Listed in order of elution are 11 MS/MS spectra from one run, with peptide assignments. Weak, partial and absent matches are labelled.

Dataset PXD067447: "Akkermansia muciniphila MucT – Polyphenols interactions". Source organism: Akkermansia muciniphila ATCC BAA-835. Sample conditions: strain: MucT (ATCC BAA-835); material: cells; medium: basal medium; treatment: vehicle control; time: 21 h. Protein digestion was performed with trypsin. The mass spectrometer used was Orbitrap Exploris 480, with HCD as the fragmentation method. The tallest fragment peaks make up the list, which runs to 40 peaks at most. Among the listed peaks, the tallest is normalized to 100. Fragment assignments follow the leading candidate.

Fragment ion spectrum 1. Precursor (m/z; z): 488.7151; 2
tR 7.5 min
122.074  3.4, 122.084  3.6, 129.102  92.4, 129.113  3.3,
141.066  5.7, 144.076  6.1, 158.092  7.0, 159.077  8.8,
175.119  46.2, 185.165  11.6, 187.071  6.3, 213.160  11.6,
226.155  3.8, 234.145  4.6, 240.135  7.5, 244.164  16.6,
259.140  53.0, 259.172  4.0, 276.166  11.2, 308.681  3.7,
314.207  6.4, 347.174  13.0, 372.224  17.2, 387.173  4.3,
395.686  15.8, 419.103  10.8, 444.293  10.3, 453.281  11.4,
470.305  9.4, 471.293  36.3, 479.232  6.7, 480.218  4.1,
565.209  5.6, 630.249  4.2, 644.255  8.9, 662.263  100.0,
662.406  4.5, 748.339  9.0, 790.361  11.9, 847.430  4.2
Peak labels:
244.164,y2 +PK
347.174,y3 +C
565.209,y5 +CD
662.263,y6 +P
790.361,y7 +K
395.686,y7++
187.071,b2 +GE
630.249,b6
129.102,y1-H2O
226.155,y2-H2O
644.255,y6-H2O
387.173,y7-NH3++
159.077,a2
419.103,PCDC internal
Possible identities:
  GEKPCDCPK [99%]
PTMs: none
Monoisotopic mass: 975.4154 Da
Protein match: Metallothionein (Amuc_1311, B2URQ0)
Location: 65-73

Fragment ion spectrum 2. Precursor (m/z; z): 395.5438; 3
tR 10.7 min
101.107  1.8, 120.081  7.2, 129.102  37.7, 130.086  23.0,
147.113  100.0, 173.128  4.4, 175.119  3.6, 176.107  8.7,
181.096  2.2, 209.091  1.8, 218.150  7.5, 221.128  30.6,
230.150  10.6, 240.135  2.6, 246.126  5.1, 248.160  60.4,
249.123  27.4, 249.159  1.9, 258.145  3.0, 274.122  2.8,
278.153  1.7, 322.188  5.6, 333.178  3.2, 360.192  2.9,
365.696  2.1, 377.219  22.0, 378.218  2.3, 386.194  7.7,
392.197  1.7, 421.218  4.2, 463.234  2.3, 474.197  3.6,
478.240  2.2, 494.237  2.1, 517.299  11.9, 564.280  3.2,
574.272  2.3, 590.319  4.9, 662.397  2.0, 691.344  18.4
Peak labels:
175.119,y1 +R
322.188,y2 +F
574.272,y4 +HD
421.218,y7++ +PGI
478.240,y8++ +N
230.150,b2 +TK
221.128,b4++ +NP
101.107,imm. K
120.081,imm. F
Possible identities:
  TKNPGIHDFR [90%]
PTMs: none
Monoisotopic mass: 1183.6098 Da
Protein match: Excinuclease ABC C subunit domain protein (Amuc_1237, B2URH7)
Location: 138-147

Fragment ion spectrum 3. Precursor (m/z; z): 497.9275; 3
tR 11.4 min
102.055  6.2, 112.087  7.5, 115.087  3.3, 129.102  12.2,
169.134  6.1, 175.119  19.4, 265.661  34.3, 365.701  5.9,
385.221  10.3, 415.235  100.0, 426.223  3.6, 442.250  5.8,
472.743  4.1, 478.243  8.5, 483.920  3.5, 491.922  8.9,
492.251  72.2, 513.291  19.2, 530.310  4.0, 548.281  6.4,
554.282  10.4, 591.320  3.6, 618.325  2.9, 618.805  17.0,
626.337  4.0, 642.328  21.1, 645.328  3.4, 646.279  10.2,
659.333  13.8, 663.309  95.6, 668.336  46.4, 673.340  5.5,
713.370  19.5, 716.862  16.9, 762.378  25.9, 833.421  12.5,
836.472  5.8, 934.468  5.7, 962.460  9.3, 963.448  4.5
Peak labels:
175.119,y1 +R
530.310,y4 +AQR
265.661,y4++
365.701,y6++ +AE
415.235,y7++ +V
472.743,y8++ +D
554.282,y9++ +Y
618.805,y10++ +E
668.336,y11++ +V
385.221,b3 +RVE
548.281,b4 +Y
663.309,b5 +D
762.378,b6 +V
833.421,b7 +A
962.460,b8 +E
659.333,b11++ +AQR
442.250,y3-NH3
513.291,y4-NH3
642.328,y5-NH3
713.370,y6-NH3
646.279,b5-NH3
934.468,a8
491.922,parent-H2O+++
492.251,parent-NH3+++
102.055,imm. E
112.087,imm. R-NH3
Possible identities:
  RVEYDVAEAQRR [99%]
PTMs: none
Monoisotopic mass: 1490.7590 Da
Protein match: Metallophosphoesterase (Amuc_1856, B2UN59)
Location: 223-234

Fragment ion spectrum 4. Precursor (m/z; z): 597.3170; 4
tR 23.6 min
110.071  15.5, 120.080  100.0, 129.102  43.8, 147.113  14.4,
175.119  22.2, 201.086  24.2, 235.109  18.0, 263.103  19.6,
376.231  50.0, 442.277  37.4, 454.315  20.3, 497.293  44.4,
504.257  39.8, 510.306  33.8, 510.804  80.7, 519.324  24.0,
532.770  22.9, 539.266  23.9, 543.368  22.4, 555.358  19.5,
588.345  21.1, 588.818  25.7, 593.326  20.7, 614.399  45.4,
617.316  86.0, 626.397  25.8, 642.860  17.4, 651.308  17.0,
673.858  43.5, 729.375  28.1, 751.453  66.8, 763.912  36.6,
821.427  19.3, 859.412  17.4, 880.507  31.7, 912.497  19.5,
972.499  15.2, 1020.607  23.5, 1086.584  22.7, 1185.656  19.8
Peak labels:
147.113,y1 +K
539.266,y9++
617.316,y11++ +GV
673.858,y12++ +L
454.315,b4
555.358,b5 +T
626.397,b6 +A
912.497,b9 +NGD
129.102,y1-H2O
729.375,y13-NH3++
120.080,b2-NH3++
Possible identities:
  VRVVTANGDQLGVMNTRDALEK [90%]
PTMs: none
Monoisotopic mass: 2385.2434 Da
Protein match: Translation initiation factor IF-3 (infC, B2UMJ5)
Location: 32-53

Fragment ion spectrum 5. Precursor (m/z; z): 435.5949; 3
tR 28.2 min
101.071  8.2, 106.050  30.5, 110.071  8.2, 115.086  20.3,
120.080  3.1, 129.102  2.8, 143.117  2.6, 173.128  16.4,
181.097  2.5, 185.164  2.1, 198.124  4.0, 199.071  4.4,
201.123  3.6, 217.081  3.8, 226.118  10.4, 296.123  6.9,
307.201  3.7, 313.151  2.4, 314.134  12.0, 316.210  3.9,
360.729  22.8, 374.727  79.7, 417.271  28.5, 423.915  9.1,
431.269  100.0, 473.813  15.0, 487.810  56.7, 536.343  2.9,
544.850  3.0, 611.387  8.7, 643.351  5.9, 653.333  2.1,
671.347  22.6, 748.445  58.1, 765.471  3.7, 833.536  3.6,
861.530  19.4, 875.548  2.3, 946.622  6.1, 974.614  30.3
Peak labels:
106.050,y1 +S
611.387,b5
748.445,b6 +H
374.727,b6++
861.530,b7 +L
431.269,b7++
974.614,b8 +L
487.810,b8++
217.081,y2-NH3
313.151,y3-H2O
314.134,y3-NH3
185.164,a2
833.536,a7
946.622,a8
198.124,PQ-CO internal
226.118,PQ internal
101.071,imm. Q
110.071,imm. H
Possible identities:
  VLRIEHLLPQS [99%]
PTMs: none
Monoisotopic mass: 1303.7612 Da
Protein match: Homoserine dehydrogenase (Amuc_1964, B2UNR1)
Location: 432-442

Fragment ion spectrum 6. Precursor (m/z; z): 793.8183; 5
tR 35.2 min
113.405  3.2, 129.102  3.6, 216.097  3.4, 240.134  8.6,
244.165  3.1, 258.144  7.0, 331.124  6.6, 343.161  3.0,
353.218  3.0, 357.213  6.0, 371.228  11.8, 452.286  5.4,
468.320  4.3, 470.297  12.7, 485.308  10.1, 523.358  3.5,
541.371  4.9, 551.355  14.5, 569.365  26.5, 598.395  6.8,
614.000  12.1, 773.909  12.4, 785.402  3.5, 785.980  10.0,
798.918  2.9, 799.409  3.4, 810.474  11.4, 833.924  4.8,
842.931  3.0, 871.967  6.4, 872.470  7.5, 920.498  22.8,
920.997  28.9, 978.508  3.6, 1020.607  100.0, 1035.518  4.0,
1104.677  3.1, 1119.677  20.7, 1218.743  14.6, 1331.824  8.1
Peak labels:
244.165,y2 +PK
773.909,y14++
871.967,y16++ +PV
920.498,y17++ +P
614.000,y17+++
216.097,b2 +TN
331.124,b3 +D
842.931,b17++
129.102,y1-H2O
833.924,b17-H2O++
872.470,y16++ isotope
920.997,y17++ isotope
Possible identities:
  TNDIAGNISQAKEAGLTVLNDPPVPGAHNTQVTFLHPK [60%]

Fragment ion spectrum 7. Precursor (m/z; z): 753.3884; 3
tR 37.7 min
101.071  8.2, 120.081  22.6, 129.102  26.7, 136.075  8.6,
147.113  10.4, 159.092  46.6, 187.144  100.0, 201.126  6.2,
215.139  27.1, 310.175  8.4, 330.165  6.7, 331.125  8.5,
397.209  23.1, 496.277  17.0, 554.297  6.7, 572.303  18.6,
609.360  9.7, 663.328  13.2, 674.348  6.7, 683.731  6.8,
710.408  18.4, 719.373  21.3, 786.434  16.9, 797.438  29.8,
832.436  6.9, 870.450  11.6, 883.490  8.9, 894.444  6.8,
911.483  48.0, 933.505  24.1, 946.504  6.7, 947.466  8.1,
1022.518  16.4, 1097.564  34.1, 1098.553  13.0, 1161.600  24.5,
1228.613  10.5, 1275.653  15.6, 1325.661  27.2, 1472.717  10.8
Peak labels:
147.113,y1 +K
310.175,y2 +Y
397.209,y3 +S
496.277,y4 +V
609.360,y5 +I
710.408,y6 +T
797.438,y7 +S
911.483,y8 +N
1097.564,y9 +W
1228.613,y10 +M
1325.661,y11 +P
663.328,y11++
1472.717,y12 +F
1022.518,y17++
215.139,b2 +TL
786.434,b7
933.505,b8 +F
1161.600,b10 +PM
674.348,b11++ +W
129.102,y1-H2O
894.444,y8-NH3
572.303,b10-H2O++
187.144,a2
201.126,LS internal
331.125,SNE internal
120.081,imm. F
136.075,imm. Y
159.092,imm. W
Possible identities:
  TLSNEKIFPMWNSTIVSYK [99%]
PTMs: none
Monoisotopic mass: 2257.1453 Da
Protein match: Thioredoxin reductase (Amuc_1269, B2URK9)
Location: 189-207

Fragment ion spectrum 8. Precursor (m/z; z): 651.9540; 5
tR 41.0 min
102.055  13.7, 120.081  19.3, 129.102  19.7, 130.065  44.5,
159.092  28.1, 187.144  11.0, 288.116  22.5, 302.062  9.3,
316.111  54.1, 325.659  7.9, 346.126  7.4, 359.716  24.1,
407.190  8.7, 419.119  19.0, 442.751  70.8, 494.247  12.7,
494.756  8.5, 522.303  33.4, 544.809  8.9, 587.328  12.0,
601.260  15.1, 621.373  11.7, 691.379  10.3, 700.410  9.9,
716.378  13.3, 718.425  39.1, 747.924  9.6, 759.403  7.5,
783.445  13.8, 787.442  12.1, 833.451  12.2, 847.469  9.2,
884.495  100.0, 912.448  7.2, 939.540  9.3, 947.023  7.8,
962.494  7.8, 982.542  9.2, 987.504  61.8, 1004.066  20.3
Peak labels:
522.303,y4
621.373,y5 +V
718.425,y6 +P
359.716,y6++
833.451,y7 +D
962.494,y8 +E
939.540,b16++
1004.066,b17++ +E
700.410,y6-H2O
346.126,TED internal
102.055,imm. E
120.081,imm. F
159.092,imm. W
Possible identities:
  VKNIVRELNNEKVDILEWTEDPVTFVR [90%]
PTMs: none
Monoisotopic mass: 3254.7299 Da
Protein match: Transcription termination/antitermination protein NusA (nusA, B2UQQ4)
Location: 263-289

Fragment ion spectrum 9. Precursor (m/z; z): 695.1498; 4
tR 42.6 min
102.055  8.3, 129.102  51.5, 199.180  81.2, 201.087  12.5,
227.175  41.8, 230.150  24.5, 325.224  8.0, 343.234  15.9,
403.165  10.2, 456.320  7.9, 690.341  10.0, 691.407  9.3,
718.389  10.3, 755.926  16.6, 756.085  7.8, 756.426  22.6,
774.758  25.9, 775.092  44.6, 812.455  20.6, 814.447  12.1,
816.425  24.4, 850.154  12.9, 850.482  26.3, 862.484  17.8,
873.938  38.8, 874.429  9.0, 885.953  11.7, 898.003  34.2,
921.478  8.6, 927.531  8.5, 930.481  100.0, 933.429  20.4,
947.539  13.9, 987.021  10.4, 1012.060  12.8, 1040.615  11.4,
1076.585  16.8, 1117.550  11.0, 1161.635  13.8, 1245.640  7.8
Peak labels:
691.407,y11++
755.926,y12++ +E
862.484,y14++ +NV
898.003,y15++ +A
947.539,y16++ +V
1012.060,y17++ +E
1076.585,y18++ +E
1161.635,y20++ +GL
774.758,y20+++
812.455,y21+++ +I
850.154,y22+++ +L
230.150,b2 +TK
343.234,b3 +L
456.320,b4 +I
325.224,b3-H2O
102.055,imm. E
756.426,y12++ isotope
775.092,y20+++ isotope
850.482,y22+++ isotope
Possible identities:
  TKLIGLEEVANVEKLVPREWINAR [90%]
PTMs: none
Monoisotopic mass: 2776.5599 Da
Protein match: Pyrophosphate--fructose 6-phosphate 1-phosphotransferase (pfp, B2UM45)
Location: 347-370

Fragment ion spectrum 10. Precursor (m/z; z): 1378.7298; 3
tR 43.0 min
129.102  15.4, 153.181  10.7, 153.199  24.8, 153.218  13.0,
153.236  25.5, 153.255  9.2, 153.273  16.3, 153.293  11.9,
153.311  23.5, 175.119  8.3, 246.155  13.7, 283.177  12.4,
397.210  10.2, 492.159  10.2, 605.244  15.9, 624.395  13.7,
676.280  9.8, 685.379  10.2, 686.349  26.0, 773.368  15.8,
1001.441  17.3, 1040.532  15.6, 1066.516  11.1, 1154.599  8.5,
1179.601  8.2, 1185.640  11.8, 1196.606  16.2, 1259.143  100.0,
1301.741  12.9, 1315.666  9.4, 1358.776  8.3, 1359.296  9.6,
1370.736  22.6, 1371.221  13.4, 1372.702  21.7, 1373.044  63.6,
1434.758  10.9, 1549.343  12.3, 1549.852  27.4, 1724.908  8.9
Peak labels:
175.119,y1 +R
246.155,y2 +A
624.395,y5 +KIH
1301.741,y23++
1358.776,y24++ +N
1549.343,y27++ +PFH
685.379,y12-NH3++
1372.702,parent-H2O+++
1373.044,parent-NH3+++
1549.852,y27++ isotope
Possible identities:
  STLYDGLTGEPFHNPVVVGQTYMLKLNHLVADKIHAR [60%]

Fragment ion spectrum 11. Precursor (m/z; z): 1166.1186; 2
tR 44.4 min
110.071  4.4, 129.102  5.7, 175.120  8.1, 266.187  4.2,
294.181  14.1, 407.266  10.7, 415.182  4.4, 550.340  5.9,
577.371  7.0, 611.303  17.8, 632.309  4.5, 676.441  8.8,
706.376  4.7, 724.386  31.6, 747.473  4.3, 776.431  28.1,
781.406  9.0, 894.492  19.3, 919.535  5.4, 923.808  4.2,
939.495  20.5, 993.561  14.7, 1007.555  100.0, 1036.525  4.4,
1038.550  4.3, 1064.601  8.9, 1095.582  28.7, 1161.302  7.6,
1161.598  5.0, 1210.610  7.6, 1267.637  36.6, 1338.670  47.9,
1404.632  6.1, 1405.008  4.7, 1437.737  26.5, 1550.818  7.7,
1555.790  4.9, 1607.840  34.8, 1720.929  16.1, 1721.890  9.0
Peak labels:
175.120,y1 +R
550.340,y4 +YIV
776.431,y6 +PE
939.495,y7 +Y
1095.582,y9 +GV
1210.610,y10 +D
1267.637,y11 +G
1338.670,y12 +A
1437.737,y13 +V
1550.818,y14 +L
1607.840,y15 +G
1720.929,y16 +L
1007.555,y19++ +PPV
415.182,b4
611.303,b6 +PV
724.386,b7 +L
781.406,b8 +G
894.492,b9 +L
993.561,b10 +V
1064.601,b11 +A
1555.790,b16
706.376,b7-H2O
294.181,PPV internal
407.266,PPVL internal
577.371,PPVLGL internal
Possible identities:
  TTDPPVLGLVAGDGVYPEYIVR [99%]
PTMs: none
Monoisotopic mass: 2330.2158 Da
Protein match: DUF1009 domain-containing protein (Amuc_0884, B2UQI2)
Location: 2-23